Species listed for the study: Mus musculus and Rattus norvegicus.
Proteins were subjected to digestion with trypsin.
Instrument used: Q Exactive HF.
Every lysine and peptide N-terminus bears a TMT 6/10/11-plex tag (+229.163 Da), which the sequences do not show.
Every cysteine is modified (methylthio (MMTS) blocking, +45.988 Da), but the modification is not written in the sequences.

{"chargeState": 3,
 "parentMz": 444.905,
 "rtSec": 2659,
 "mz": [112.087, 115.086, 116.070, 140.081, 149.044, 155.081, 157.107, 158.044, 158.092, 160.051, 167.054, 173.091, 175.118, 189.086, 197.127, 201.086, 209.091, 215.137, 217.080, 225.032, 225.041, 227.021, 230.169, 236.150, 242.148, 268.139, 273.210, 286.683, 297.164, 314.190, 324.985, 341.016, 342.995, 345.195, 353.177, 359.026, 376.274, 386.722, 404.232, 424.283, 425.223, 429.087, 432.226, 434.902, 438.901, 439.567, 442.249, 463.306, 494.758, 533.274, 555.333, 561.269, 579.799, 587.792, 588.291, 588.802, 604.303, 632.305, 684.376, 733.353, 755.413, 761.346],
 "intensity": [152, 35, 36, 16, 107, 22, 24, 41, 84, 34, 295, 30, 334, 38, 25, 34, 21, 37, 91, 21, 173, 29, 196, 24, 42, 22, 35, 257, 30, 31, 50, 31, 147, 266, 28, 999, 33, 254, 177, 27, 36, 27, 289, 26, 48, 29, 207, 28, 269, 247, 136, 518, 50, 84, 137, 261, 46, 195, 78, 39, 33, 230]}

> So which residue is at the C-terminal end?
R = arginine.

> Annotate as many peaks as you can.
m/z 175.12: y1
m/z 286.68: y4(2+)
m/z 386.72: y6(2+)
m/z 494.76: y8(2+)
m/z 345.20: b1
m/z 432.23: b2
m/z 561.27: b3
m/z 632.31: b4
m/z 761.35: b5
m/z 579.80: b8(2+)
m/z 157.11: y1-18
m/z 158.09: y1-17
m/z 314.19: y2-17
m/z 442.25: y3-17
m/z 555.33: y4-17
m/z 684.38: y5-17
m/z 755.41: y6-17
m/z 404.23: a2
m/z 533.27: a3
m/z 733.35: a5
m/z 438.90: precursor-18(3+)
m/z 173.09: internal EA-28
m/z 189.09: internal SE-28
m/z 201.09: internal EA
m/z 217.08: internal SE
m/z 242.15: internal LQ
m/z 112.09: imm(R-17)
m/z 230.17: whole tag

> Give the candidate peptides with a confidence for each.
DSEAELQRR [0.98]

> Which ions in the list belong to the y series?
y1, y4, y6 and y8.